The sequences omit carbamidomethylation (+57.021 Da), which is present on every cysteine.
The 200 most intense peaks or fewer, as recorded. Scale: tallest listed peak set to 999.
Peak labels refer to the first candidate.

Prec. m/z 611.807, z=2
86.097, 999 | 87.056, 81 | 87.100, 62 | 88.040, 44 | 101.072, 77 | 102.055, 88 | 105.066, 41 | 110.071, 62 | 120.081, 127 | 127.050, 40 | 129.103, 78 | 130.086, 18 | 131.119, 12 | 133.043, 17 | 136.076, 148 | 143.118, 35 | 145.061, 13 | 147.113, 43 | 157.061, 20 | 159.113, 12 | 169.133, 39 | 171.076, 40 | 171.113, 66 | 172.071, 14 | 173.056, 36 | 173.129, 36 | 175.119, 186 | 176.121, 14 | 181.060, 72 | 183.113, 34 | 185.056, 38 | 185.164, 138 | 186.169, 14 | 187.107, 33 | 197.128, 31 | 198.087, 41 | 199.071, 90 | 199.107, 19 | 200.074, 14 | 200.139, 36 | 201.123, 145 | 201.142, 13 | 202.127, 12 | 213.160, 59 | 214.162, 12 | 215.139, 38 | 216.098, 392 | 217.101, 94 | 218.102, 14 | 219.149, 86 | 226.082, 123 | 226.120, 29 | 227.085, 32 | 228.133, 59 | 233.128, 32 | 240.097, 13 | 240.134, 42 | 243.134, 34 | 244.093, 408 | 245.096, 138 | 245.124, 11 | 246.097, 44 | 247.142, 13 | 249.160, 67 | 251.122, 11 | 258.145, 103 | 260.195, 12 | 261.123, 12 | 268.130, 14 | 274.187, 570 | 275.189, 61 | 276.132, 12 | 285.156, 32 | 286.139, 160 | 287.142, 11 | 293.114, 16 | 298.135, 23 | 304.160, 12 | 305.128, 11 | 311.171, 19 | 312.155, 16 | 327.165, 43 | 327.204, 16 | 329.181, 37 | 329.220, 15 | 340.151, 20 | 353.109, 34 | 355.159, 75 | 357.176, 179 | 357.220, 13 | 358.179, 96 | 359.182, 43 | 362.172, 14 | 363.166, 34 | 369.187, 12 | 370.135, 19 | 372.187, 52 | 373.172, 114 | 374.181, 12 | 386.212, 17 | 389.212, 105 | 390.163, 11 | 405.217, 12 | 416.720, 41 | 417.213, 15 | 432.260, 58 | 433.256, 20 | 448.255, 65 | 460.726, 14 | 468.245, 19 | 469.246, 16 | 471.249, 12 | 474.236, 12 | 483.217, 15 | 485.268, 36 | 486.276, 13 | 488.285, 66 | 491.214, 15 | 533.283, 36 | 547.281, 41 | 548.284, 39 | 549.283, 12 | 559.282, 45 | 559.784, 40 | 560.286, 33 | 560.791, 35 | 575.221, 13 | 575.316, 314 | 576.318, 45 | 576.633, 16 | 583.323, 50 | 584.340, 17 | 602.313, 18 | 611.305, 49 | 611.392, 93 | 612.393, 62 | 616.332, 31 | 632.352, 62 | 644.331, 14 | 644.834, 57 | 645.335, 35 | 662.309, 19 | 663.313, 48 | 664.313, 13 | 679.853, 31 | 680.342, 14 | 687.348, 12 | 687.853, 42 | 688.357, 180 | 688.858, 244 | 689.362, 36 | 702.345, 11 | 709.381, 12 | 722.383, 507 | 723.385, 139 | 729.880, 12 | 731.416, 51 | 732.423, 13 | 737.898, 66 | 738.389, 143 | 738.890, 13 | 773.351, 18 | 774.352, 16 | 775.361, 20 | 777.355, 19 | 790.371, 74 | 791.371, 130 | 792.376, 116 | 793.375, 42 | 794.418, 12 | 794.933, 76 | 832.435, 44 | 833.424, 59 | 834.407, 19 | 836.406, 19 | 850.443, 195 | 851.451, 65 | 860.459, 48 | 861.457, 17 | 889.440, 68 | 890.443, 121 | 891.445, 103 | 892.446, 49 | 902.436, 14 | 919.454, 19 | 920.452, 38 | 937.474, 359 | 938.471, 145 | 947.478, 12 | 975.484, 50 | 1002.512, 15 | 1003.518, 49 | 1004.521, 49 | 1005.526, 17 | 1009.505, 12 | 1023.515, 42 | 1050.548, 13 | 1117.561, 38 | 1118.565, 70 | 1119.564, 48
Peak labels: 175.119 y1 +R; 274.187 y2 +V; 389.212 y3 +D; 488.285 y4 +V; 575.316 y5 +S; 722.383 y6 +F; 850.443 y7 +Q; 937.474 y8 +S; 1050.548 y9 +I; 173.056 b2 +GD; 286.139 b3 +I; 373.172 b4 +S; 834.407 b8; 372.187 y3-NH3; 832.435 y7-H2O; 833.424 y7-NH3; 416.720 y7-H2O²⁺; 417.213 y7-NH3²⁺; 919.454 y8-H2O; 920.452 y8-NH3; 460.726 y8-NH3²⁺; 268.130 b3-H2O; 355.159 b4-H2O; 483.217 b5-H2O; 145.061 a2; 258.145 a3; 159.113 internal SV-CO; 173.129 internal IS-CO; 183.113 internal IS-H2O; 187.107 internal SV; 198.087 internal SQ-H2O; 201.123 internal IS; 216.098 internal SQ; 276.132 internal QF; 311.171 internal ISQ-H2O; 329.181 internal ISQ; 363.166 internal SQF; 86.097 imm(L/I); 88.040 imm(D); 101.072 imm(Q); 120.081 imm(F); 87.100 imm(L/I) iso1; 176.121 y1 iso1; 202.127 internal IS iso1; 217.101 internal SQ iso1; 218.102 internal SQ iso2; 275.189 y2 iso1; 287.142 b3 iso1; 576.318 y5 iso1; 723.385 y6 iso1; 851.451 y7 iso1; 938.471 y8 iso1
Matches: {"GDISQFSVDVR": "very high, 99%"}
Mods: none | Chemical formula: C52H83N15O19 | Theoretical neutral mass: 1221.5990 Da | Bonds covered: 9 of 10 | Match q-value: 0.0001 | Protein match: PDZ and LIM domain protein Zasp (PSYICH_LOCUS8488, A0A9P0CZ39) | Residues: 808-818 | Species: Psylliodes chrysocephalus | Observed mass: 1221.599 Da | Stretches of unproven order: G1-D2
Probable second peptide in the scan: NELVSGLNLVQDDKER (3+), giving 244.093 b2; 304.160 y2; 357.176 b3; 432.260 y3; 547.281 y4; 662.309 y5; 790.371 y6; 889.440 y7

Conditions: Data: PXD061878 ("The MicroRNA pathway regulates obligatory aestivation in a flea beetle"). Sample organism: Psylliodes chrysocephalus. Experimental condition: material: whole body, adult females (pool of 4). The proteins underwent trypsin digestion. Note that the data were acquired on Q Exactive with HCD fragmentation.